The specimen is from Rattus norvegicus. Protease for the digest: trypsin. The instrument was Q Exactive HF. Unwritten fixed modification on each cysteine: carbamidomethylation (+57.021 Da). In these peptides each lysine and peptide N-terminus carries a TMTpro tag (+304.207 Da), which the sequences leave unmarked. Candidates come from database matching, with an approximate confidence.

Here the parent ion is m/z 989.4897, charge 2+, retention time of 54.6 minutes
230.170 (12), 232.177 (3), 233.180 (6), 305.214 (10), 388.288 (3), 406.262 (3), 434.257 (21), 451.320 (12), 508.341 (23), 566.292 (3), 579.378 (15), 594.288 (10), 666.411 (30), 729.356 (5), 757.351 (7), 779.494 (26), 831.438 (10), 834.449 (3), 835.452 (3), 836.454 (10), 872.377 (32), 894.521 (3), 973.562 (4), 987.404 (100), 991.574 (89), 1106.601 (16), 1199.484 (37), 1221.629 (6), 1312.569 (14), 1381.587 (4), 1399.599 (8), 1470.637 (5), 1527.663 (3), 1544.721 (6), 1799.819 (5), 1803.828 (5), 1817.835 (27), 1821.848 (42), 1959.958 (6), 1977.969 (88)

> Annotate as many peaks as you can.
305.214 (intact tag), 406.262 (a(1)), 434.257 (b(1)), 451.320 (y(1)), 508.341 (y(2)), 566.292 (a(2)), 579.378 (y(3)), 594.288 (b(2)), 666.411 (y(4)), 729.356 (a(3)), 757.351 (b(3)), 779.494 (y(5)), 872.377 (b(4)), 894.521 (y(6)), 973.562 (y(7)-18), 987.404 (b(5)), 991.574 (y(7)), 1106.601 (y(8)), 1199.484 (b(7)), 1221.629 (y(9)), 1312.569 (b(8)), 1381.587 (b(9)-18), 1399.599 (b(9)), 1470.637 (b(10)), 1527.663 (b(11)), 1544.721 (y(11)), 1977.969 (precursor)

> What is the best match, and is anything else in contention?
ECYDDPDISAGK
Certainty: confident

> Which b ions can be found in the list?
b1, b2, b3, b4, b5, b7, b8, b9, b10 and b11.